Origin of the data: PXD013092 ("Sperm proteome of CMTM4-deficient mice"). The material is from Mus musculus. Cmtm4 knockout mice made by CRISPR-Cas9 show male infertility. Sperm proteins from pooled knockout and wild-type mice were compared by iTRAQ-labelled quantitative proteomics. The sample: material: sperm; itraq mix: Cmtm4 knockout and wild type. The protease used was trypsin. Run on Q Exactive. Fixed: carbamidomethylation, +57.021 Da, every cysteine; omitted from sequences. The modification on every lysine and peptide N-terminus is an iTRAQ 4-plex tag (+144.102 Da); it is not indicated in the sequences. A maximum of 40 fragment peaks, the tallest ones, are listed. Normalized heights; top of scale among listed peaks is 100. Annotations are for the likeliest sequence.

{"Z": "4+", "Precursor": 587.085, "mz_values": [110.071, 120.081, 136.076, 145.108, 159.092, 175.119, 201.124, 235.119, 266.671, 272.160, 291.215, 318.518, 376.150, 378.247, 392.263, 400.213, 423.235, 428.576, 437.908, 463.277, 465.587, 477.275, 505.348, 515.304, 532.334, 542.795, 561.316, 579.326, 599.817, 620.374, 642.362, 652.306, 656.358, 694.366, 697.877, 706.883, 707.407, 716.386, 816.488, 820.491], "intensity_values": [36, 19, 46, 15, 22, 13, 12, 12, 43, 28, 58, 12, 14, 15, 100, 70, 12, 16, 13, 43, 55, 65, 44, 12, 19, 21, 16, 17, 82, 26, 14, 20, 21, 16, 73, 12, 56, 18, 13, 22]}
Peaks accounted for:
mz,ion
291.215,y1+
392.263,y2+
505.348,y3+
620.374,y4+
707.407,y5+
820.491,y6+
532.334,b2+
266.671,b2++
816.488,b6+
477.275,b7++
318.518,b7+++
542.795,b8++
599.817,b9++
400.213,b9+++
656.358,b10++
437.908,b10+++
706.883,b11++
515.304,b2-NH3+
697.877,b11-H2O++
201.124,int(LS)
110.071,immonium H
145.108,intact tag
Interpretation: KN(+0.98)GGLGHMNITLLSDITK (prob. 0.99)
Theoretical neutral mass: 2344.3150 Da
Intensity explained: 68%
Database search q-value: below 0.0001
Taxon: Mus musculus
Observed mass: 2344.311 Da